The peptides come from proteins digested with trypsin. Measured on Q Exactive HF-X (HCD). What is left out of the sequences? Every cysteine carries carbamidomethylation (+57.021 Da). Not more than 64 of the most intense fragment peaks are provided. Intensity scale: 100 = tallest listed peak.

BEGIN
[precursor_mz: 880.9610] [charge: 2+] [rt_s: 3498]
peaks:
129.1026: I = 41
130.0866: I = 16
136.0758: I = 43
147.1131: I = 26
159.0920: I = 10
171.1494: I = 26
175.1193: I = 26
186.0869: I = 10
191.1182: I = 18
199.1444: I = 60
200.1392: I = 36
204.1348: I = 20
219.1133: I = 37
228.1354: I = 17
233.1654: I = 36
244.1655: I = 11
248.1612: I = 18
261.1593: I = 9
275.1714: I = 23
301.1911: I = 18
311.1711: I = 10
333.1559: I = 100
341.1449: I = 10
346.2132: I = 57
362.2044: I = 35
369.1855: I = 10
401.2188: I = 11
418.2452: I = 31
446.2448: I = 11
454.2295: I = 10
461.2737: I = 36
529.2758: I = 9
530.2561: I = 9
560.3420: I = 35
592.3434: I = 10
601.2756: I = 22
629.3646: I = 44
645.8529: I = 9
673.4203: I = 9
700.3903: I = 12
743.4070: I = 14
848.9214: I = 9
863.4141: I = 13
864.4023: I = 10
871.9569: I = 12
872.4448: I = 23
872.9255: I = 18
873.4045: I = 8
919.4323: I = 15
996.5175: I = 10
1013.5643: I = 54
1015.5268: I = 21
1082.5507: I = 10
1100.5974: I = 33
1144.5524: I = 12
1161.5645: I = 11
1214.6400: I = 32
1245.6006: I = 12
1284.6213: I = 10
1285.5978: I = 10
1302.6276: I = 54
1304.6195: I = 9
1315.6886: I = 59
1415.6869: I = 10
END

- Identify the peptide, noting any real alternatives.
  {"FANITNSPNEIVVNTK": 0.99}

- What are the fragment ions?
  129.1026 = y1-H2O+ | 130.0866 = y1-NH3+ | 147.1131 = y1+ | 171.1494 = int(VV-CO) | 186.0869 = int(AN) | 191.1182 = a2+ | 199.1444 = int(VV) | 200.1392 = int(NI-CO) | 219.1133 = b2+ | 228.1354 = int(NI) | 248.1612 = y2+ | 333.1559 = b3+ | 341.1449 = int(PNE) | 362.2044 = y3+ | 418.2452 = a4+ | 446.2448 = b4+ | 454.2295 = int(PNEI) | 461.2737 = y4+ | 529.2758 = b5-H2O+ | 560.3420 = y5+ | 673.4203 = y6+ | 871.9569 = parent-H2O++ | 872.4448 = parent-NH3++ | 1013.5643 = y9+ | 1100.5974 = y10+ | 1214.6400 = y11+ | 1315.6886 = y12+

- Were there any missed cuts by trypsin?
  It has none.

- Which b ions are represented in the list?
  b2, b3 and b4.